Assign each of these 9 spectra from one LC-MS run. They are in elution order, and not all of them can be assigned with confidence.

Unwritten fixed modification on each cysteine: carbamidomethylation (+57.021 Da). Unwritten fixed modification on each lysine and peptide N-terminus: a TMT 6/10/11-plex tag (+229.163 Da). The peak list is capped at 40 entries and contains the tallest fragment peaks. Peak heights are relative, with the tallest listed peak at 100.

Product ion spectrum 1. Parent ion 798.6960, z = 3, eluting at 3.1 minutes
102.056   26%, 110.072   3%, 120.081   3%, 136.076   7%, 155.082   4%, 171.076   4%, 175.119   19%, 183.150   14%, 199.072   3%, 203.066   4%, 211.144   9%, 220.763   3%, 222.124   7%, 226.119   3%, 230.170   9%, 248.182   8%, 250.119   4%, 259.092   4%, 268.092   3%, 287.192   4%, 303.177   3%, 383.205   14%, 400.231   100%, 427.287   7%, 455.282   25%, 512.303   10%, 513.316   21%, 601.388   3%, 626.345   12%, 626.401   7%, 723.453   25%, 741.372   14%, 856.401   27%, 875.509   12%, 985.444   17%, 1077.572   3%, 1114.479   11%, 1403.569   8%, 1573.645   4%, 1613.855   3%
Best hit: GPAGNDDEESSDST[+79.9663]PLLPGAR
Probability: 70%
Not ruled out: GPAGNDDEESSDS[+79.9663]TPLLPGAR 25%
These differ only in where the modification sits.
Taxon: Mus musculus
Explained peaks (top candidate): 102.056 -> immonium E | 155.082 -> internal-PG | 175.119 -> y1 | 183.150 -> internal-PL-CO | 203.066 -> internal-SD | 211.144 -> internal-PL | 226.119 -> internal-PAG | 230.170 -> intact tag | 259.092 -> internal-EE | 287.192 -> b1 | 303.177 -> y3 | 383.205 -> y4-NH3 | 400.231 -> y4 | 427.287 -> a3 | 455.282 -> b3 | 512.303 -> b4 | 513.316 -> y5 | 626.345 -> b5 | 626.401 -> y6 | 723.453 -> y7 | 741.372 -> b6 | 856.401 -> b7 | 985.444 -> b8 | 1114.479 -> b9 | 1403.569 -> b12 | 1573.645 -> b14-H3PO4

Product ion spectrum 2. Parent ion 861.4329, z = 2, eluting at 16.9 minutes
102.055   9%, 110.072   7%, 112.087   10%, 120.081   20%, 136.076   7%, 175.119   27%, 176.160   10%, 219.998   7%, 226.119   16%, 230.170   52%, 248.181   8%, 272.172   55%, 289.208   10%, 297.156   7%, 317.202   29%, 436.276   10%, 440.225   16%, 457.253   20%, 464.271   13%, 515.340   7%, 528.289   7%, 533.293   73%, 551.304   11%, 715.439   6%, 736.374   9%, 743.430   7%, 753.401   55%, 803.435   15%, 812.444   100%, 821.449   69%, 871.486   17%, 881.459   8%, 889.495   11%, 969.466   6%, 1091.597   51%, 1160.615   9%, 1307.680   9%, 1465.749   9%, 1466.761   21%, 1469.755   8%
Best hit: SFS[+79.9663]PLQPGAAPQGR
Probability: 99%
Not ruled out: none
Chemical formula: C70[13C]4H118N20[15N]O24P | Monoisotopic mass: 1720.8501 Da | Precursor error: +0.7 ppm | Intensity explained: 69% | Cleavages seen: 8 of 13 | Taxon: Mus musculus | Order taken from the database: P4-L5, P7-A9, P11-G13
Explained peaks: 112.087 -> immonium R-NH3 | 120.081 -> immonium F | 175.119 -> y1 | 226.119 -> internal-QP | 230.170 -> intact tag | 289.208 -> a1 | 297.156 -> internal-APQ | 317.202 -> b1 | 436.276 -> a2 | 440.225 -> y4-NH3 | 457.253 -> y4 | 464.271 -> b2 | 528.289 -> y5 | 533.293 -> b3-H3PO4 | 736.374 -> y8-NH3 | 743.430 -> b5-H3PO4 | 753.401 -> y8 | 812.444 -> precursor-H3PO4^2 | 871.486 -> b6-H3PO4 | 881.459 -> y9 | 969.466 -> b6 | 1091.597 -> y11 | 1160.615 -> y12-H3PO4 | 1307.680 -> y13-H3PO4

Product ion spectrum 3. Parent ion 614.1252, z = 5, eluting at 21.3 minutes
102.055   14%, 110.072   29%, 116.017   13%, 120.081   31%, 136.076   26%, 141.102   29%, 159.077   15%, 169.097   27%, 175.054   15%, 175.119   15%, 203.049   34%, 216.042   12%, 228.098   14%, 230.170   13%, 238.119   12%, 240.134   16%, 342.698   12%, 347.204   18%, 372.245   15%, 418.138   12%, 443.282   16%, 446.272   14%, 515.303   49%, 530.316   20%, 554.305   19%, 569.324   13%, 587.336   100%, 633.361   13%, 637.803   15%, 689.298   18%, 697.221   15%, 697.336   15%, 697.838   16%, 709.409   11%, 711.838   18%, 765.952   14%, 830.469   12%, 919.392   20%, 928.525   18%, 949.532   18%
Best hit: AAASGPASASAPAAEILLT[+79.9663]PAREERPPR
Probability: 60%
Not ruled out: AAASGPAS[+79.9663]ASAPAAEILLTPAREERPPR 20%; AAASGPASAS[+79.9663]APAAEILLTPAREERPPR 10%
These differ only in where the modification sits.
Taxon: Mus musculus
Explained peaks (top candidate): 102.055 -> immonium E | 175.119 -> y1 | 230.170 -> intact tag | 240.134 -> internal-APA | 372.245 -> b2 | 443.282 -> b3 | 530.316 -> b4 | 554.305 -> y9^2 | 569.324 -> b5-H2O | 587.336 -> b5 | 949.532 -> y17-H3PO4^2

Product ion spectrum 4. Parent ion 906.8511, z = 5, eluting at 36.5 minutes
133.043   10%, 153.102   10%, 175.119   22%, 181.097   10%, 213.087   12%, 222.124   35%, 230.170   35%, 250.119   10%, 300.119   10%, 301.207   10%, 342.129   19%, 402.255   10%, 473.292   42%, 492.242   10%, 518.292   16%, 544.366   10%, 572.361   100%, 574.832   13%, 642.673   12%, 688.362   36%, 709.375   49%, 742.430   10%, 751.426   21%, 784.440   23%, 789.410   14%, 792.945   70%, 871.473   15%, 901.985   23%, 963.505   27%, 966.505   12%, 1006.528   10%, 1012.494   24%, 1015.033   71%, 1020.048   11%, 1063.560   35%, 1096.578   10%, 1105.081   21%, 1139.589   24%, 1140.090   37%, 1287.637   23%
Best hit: ATAVPDSLCKT[+79.9663]PEDIST[+79.9663]PPEGTKPCLQTPVTSER
Probability: 95%
Not ruled out: none
Chemical formula: C179[13C]12H318N45[15N]3O69P2S2 | Monoisotopic mass: 4529.2081 Da | Precursor error: +2.4 ppm | Intensity explained: 83% | Cleavages seen: 17 of 33 | Taxon: Mus musculus | Order taken from the database: P5-D6, L8-K10, T11-D14, I15-T17, G21-K23, P24-Q27, P29-V30, T31-E33
Explained peaks: 133.043 -> immonium C(cam) | 175.119 -> y1 | 213.087 -> internal-PD | 230.170 -> intact tag | 300.119 -> internal-PDS | 301.207 -> b1 | 342.129 -> internal-PED | 402.255 -> b2 | 473.292 -> b3 | 492.242 -> y4 | 518.292 -> internal-CK | 544.366 -> a4 | 572.361 -> b4 | 688.362 -> y6 | 709.375 -> y17^3 | 742.430 -> internal-PEGTK | 751.426 -> b10^2 | 784.440 -> b6 | 789.410 -> y7 | 792.945 -> b11-H3PO4^2 | 871.473 -> b7 | 901.985 -> y14^2 | 963.505 -> b14-H3PO4^2 | 966.505 -> y15^2 | 1006.528 -> y16-NH3^2 | 1012.494 -> b14^2 | 1015.033 -> y16^2 | 1020.048 -> b15-H3PO4^2 | 1063.560 -> y17^2 | 1105.081 -> y18-H3PO4^2 | 1287.637 -> y11

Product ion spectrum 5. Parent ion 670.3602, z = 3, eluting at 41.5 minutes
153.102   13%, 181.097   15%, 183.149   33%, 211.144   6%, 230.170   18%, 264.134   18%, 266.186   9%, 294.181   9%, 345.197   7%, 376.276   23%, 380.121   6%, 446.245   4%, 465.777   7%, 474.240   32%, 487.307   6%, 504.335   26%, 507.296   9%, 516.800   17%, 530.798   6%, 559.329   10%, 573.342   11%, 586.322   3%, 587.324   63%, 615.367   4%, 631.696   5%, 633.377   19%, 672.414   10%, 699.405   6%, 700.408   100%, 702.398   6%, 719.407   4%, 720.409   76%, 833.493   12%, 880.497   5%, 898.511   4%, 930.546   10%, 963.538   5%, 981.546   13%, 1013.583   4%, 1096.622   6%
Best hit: DEILPTT[+79.9663]PISEQK
Probability: 98%
Not ruled out: none
Chemical formula: C80[13C]8H148N17[15N]2O31P | Monoisotopic mass: 2008.0535 Da | Precursor error: +2.6 ppm | Intensity explained: 80% | Cleavages seen: 11 of 12 | Taxon: Mus musculus | Order taken from the database: P5-T6
Explained peaks: 183.149 -> internal-LP-CO | 211.144 -> internal-LP | 230.170 -> intact tag | 345.197 -> b1 | 376.276 -> y1 | 380.121 -> internal-PTT[+79.9663] | 446.245 -> a2 | 465.777 -> y6^2 | 474.240 -> b2 | 487.307 -> y2-NH3 | 504.335 -> y2 | 507.296 -> y7-H3PO4^2 | 559.329 -> a3 | 587.324 -> b3 | 615.367 -> y3-H2O | 633.377 -> y3 | 672.414 -> a4 | 700.408 -> b4 | 702.398 -> y4-H2O | 720.409 -> y4 | 833.493 -> y5 | 880.497 -> b6-H2O | 898.511 -> b6 | 930.546 -> y6 | 981.546 -> b7-H3PO4 | 1013.583 -> y7-H3PO4

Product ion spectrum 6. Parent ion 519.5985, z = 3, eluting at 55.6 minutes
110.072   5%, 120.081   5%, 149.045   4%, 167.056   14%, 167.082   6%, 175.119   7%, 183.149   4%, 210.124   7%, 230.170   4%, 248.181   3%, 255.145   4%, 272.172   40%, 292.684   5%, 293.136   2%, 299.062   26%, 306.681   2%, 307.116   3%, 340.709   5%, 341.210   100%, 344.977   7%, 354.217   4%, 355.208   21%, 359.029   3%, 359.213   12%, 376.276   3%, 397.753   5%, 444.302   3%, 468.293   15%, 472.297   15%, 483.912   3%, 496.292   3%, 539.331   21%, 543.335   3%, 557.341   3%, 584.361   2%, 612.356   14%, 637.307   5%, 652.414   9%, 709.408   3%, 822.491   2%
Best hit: ELAS[+79.9663]PLALT[+79.9663]PR
Probability: 99%
Not ruled out: none
Chemical formula: C60[13C]4H112N15[15N]O24P2 | Monoisotopic mass: 1555.7615 Da | Precursor error: +7.8 ppm | Intensity explained: 44% | Cleavages seen: 6 of 10 | Taxon: Mus musculus | Order taken from the database: S4-L6, A7-T9
Explained peaks: 175.119 -> y1 | 230.170 -> intact tag | 255.145 -> y2-NH3 | 272.172 -> y2 | 355.208 -> y3-H3PO4 | 359.213 -> b1 | 444.302 -> a2 | 468.293 -> y4-H3PO4 | 472.297 -> b2 | 539.331 -> y5-H3PO4 | 543.335 -> b3 | 612.356 -> b4-H3PO4 | 637.307 -> y5 | 652.414 -> y6-H3PO4 | 709.408 -> b5-H3PO4 | 822.491 -> b6-H3PO4

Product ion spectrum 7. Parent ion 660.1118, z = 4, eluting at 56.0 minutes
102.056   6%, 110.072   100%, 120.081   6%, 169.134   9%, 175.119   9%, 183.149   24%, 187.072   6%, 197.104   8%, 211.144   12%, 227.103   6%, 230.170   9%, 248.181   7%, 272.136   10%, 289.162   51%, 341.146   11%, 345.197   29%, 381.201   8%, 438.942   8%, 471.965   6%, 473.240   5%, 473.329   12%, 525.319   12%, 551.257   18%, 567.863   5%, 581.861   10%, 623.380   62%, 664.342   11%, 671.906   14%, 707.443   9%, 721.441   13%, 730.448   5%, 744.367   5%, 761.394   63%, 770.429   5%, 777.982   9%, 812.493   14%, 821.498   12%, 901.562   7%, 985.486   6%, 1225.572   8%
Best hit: DPAGRPLLLT[+79.9663]PVLSHPIFDNR
Probability: 99%
Not ruled out: none
Chemical formula: C114[13C]4H191N31[15N]O34P | Monoisotopic mass: 2636.4043 Da | Precursor error: +5.2 ppm | Intensity explained: 80% | Cleavages seen: 10 of 20 | Taxon: Mus musculus | Order taken from the database: P2-L8, T10-V12, S14-H15, F18-D19
Explained peaks: 110.072 -> immonium H | 120.081 -> immonium F | 175.119 -> y1 | 183.149 -> internal-PL-CO | 211.144 -> internal-PL | 230.170 -> intact tag | 272.136 -> y2-NH3 | 289.162 -> y2 | 345.197 -> b1 | 381.201 -> y6^2 | 473.240 -> internal-PIFD | 525.319 -> b8^2 | 551.257 -> y4 | 581.861 -> b9^2 | 623.380 -> b10-H3PO4^2 | 664.342 -> y5 | 671.906 -> b11-H3PO4^2 | 721.441 -> b12-H3PO4^2 | 744.367 -> y6-NH3 | 761.394 -> y6 | 770.429 -> b12^2 | 777.982 -> b13-H3PO4^2 | 821.498 -> b14-H3PO4^2 | 985.486 -> y8

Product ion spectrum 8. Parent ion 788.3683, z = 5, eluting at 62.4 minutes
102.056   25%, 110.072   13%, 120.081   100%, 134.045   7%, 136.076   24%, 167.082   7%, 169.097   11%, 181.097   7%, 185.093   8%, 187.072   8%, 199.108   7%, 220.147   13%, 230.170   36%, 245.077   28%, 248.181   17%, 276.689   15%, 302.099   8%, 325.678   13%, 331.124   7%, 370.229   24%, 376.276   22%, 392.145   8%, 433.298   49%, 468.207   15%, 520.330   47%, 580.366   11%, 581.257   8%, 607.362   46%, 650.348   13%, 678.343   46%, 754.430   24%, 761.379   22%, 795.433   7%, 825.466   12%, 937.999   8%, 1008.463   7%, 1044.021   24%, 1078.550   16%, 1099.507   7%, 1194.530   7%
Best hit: AS[+79.9663]PITNDGEDEFVPS[+79.9663]DGLDKDEYAFSSGK
Probability: 90%
Not ruled out: none
Chemical formula: C157[13C]12H258N35[15N]3O65P2 | Monoisotopic mass: 3936.7840 Da | Precursor error: +5.4 ppm | Intensity explained: 80% | Cleavages seen: 12 of 28 | Taxon: Mus musculus | Order taken from the database: A1-S2, P3-I4, T5-D7, G8-E9, D10-D16, G17-D19, K20-Y23
Explained peaks: 102.056 -> immonium E | 120.081 -> immonium F | 136.076 -> immonium Y | 187.072 -> internal-GE | 230.170 -> intact tag | 245.077 -> internal-ED | 302.099 -> internal-DGE | 331.124 -> internal-TND | 370.229 -> b2-H3PO4 | 376.276 -> y1 | 392.145 -> internal-DEF | 433.298 -> y2 | 468.207 -> b2 | 520.330 -> y3 | 580.366 -> b4-H3PO4 | 607.362 -> y4 | 650.348 -> a4 | 678.343 -> b4 | 754.430 -> y5 | 761.379 -> b5-H2O | 795.433 -> y10^2 | 825.466 -> y6 | 937.999 -> y13^2 | 1008.463 -> b7 | 1078.550 -> y16-H3PO4^2 | 1194.530 -> b9

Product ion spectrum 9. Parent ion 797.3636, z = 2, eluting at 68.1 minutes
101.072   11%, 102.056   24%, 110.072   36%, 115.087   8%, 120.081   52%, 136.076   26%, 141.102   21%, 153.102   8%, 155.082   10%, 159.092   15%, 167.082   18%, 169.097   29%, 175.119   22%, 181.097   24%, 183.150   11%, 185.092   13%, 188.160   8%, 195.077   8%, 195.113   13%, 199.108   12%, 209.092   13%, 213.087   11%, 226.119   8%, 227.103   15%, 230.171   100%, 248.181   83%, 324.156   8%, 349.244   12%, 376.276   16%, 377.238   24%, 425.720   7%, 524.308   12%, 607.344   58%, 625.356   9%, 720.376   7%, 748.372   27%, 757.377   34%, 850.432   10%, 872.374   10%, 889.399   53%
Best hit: FFT[+79.9663]PPSCWSR
Probability: 90%
Not ruled out: none
Chemical formula: C68[13C]4H102N16[15N]O20PS | Monoisotopic mass: 1592.7050 Da | Precursor error: +4.8 ppm | Intensity explained: 43% | Cleavages seen: 4 of 9 | Taxon: Mus musculus | Order taken from the database: P4-S9
Explained peaks: 120.081 -> immonium F | 159.092 -> immonium W | 175.119 -> y1 | 230.171 -> intact tag | 349.244 -> a1 | 377.238 -> b1 | 524.308 -> b2 | 607.344 -> b3-H3PO4 | 748.372 -> precursor-H3PO4^2 | 872.374 -> y7-NH3 | 889.399 -> y7

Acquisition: Organism(s): Mus musculus. Sample conditions: method: TMT labelled, phosphopeptide enrichment, LC-MS/MS. Protease: trypsin. Fragmentation was carried out by HCD.